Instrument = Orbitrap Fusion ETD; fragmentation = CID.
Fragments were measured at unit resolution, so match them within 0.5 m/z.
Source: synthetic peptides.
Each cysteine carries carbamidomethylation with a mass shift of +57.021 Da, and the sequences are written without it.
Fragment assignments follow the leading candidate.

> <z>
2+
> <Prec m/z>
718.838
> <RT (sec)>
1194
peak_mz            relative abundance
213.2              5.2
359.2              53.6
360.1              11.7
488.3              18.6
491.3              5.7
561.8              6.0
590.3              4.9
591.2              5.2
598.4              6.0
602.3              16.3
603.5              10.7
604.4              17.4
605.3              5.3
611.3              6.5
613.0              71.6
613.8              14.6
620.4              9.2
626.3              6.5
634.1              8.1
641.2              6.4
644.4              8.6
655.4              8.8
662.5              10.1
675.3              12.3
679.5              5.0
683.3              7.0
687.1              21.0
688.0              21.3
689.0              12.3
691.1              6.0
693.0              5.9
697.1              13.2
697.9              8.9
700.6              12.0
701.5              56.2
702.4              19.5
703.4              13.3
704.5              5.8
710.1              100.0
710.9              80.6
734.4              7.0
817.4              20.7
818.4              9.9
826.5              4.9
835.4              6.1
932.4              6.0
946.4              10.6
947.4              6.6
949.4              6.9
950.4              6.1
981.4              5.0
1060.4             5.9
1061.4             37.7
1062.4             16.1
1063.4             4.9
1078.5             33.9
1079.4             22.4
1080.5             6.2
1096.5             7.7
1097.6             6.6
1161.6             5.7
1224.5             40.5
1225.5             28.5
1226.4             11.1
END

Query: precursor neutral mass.
1435.661 Da, the result of (m/z minus 1.00728) times 2.

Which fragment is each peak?
359.2: y3, 488.3: y4, 817.4: y7, 946.4: y8, 1061.4: y9, 1224.5: y10, 613.0: y10²⁺, 662.5: y11²⁺, 213.2: b2, 491.3: b4, 620.4: b5, 734.4: b6, 835.4: b7, 949.4: b8, 1078.5: b9, 932.4: b8-NH3, 602.3: y5 or b5-H2O, 710.1: parent-H2O²⁺, 360.1: y3 iso1, 947.4: y8 iso1, 1062.4: y9 iso1, 1079.4: b9 iso1, 1225.5: y10 iso1

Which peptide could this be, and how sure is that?
IVYDENTNEPSR - 99%

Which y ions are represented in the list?
y3, y4, y7, y8, y9, y10 and y11.

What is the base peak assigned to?
m/z 710.1 is due to parent-H2O²⁺, that is, the whole peptide after loss of water.

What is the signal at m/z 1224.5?
The ion at m/z 1224.5 is y10, corresponding to the last 10 residues (YDENTNEPSR), charge 1+.

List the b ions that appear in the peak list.
b2, b4, b5, b6, b7, b8 and b9.